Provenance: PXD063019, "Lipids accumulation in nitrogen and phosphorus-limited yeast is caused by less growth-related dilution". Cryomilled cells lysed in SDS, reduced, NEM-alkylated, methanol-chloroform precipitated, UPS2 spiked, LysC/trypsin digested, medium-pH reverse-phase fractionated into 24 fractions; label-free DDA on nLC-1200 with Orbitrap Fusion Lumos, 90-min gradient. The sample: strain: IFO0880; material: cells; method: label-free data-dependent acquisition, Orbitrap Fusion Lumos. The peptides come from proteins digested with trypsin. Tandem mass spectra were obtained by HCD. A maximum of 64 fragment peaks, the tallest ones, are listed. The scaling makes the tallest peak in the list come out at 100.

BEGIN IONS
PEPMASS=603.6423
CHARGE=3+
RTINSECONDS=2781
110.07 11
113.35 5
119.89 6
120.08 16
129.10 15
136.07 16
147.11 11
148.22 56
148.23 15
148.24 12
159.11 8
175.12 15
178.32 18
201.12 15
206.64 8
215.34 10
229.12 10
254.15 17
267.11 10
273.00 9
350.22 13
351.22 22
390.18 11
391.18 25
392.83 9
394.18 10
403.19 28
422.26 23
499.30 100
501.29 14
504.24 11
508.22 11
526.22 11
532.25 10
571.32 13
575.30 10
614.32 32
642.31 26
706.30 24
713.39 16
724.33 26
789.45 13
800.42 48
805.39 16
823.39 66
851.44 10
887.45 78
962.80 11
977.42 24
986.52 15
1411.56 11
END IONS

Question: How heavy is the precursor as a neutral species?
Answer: Using (m/z − 1.00728) × 3, the mass is 1807.905 Da.

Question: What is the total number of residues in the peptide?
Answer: Residues: 17.

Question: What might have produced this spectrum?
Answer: EHTASPTVVSSVDPNLR [0.99]

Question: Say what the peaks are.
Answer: 110.07 = Imm-H | 175.12 = y1 | 201.12 = internal-TV | 267.11 = b2 | 403.19 = b8-H2O++ | 499.30 = y4 | 508.22 = b5-H2O | 526.22 = b5 | 614.32 = y5 | 706.30 = b7-H2O | 713.39 = y6 | 724.33 = b7 | 800.42 = y7 | 805.39 = b8-H2O | 823.39 = b8 | 887.45 = y8 | 986.52 = y9

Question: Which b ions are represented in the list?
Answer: b2, b5, b7 and b8.